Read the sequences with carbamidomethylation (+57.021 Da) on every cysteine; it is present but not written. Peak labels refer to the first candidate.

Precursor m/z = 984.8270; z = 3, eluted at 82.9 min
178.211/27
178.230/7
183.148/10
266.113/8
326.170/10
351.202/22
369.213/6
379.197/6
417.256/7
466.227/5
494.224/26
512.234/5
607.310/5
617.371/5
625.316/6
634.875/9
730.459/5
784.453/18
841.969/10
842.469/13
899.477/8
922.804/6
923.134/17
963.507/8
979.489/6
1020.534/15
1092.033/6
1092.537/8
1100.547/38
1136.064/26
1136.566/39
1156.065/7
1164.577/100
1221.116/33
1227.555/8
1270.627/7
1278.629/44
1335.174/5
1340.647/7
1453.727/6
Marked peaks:
y2 +K(+114.04)R: 417.256
y10 2+: 634.875
y12 2+ +WI: 784.453
y13 2+ +D: 841.969
y14 2+ +D: 899.477
y15 2+ +Q: 963.507
y16 2+ +N: 1020.534
y17 2+ +C: 1100.547
y18 2+ +A: 1136.064
y19 2+ +G: 1164.577
y20 2+ +L: 1221.116
y21 2+ +D: 1278.629
y22 2+ +I: 1335.174
y23 3+ +P: 922.804
b5: 512.234
b6 +L: 625.316
y17-NH3 2+: 1092.033
y19-NH3 2+: 1156.065
b3-H2O: 266.113
b4-H2O: 379.197
b5-H2O: 494.224
b6-H2O: 607.310
int. PID: 326.170
y13 2+ isotope: 842.469
y23 3+ isotope: 923.134
y17-NH3 2+ isotope: 1092.537
y18 2+ isotope: 1136.566
Peptide matches: {"EGPIDLGACNQDDWISAVRPVIEK(+114.04)R": "99%"}
Mods: a diglycine remnant of ubiquitin on K24
Chemical formula: C126H202N38O42S
Calculated monoisotopic mass: 2951.4560 Da
Explained intensity: 80%
Bond coverage: 14 of 24
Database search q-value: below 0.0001
Species: Homo sapiens
Measured neutral mass: 2951.459 Da
Stretches of unproven order: E1-G2, W14-I15, S16-E23, K24-R25

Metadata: The sample under study is from Homo sapiens. Conditions of this sample: strain: HEK293T; material: cells; genotype: mysterin RZ finger mutant (H4509A) overexpression; extract: K-ε-GG ubiquitin remnant peptide enrichment. Enzyme used for proteolysis: trypsin. Acquisition details: instrument Orbitrap Fusion Lumos, fragmentation HCD.